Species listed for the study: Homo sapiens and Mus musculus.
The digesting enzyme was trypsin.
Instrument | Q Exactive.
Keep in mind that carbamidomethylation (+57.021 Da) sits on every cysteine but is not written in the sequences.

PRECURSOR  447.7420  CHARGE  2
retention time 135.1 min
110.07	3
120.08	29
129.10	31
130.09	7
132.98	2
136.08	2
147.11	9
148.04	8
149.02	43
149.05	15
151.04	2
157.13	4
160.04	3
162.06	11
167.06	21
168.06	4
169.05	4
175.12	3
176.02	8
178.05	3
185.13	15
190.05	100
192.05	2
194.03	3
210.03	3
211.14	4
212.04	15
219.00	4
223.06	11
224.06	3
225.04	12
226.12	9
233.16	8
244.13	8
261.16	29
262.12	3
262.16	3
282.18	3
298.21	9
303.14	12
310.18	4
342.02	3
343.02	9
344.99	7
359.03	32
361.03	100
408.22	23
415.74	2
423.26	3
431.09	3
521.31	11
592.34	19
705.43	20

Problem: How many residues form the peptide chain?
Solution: 7 residues long.

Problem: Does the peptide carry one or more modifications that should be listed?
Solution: Yes. To be listed: acetylation on the N-terminus and oxidation on M1.

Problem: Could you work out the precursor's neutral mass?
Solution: Evaluating 2 × (m/z − 1.00728) gives 893.469 Da.

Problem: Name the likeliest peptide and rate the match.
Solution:
1) (ac)-M(ox)IALFNK - 99%

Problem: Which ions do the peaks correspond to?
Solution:
- imm. F, 120.08
- y1-H2O, 129.10
- y1-NH3, 130.09
- y1, 147.11
- a1, 162.06
- b1, 190.05
- y2-NH3, 244.13
- y2, 261.16
- IAL internal, 298.21
- b2, 303.14
- b3-CH4SO, 310.18
- y3, 408.22
- precursor-CH4SO++, 415.74
- b4-CH4SO, 423.26
- y4, 521.31
- y5, 592.34
- y6, 705.43

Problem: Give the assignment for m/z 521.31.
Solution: The peak at m/z 521.31 is the ion y4, which here means the last 4 residues (LFNK), charge 1+.

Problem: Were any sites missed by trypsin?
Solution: Zero missed sites.

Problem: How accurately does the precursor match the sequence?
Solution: Calculated m/z 447.7413 implies an error of +1.5 ppm.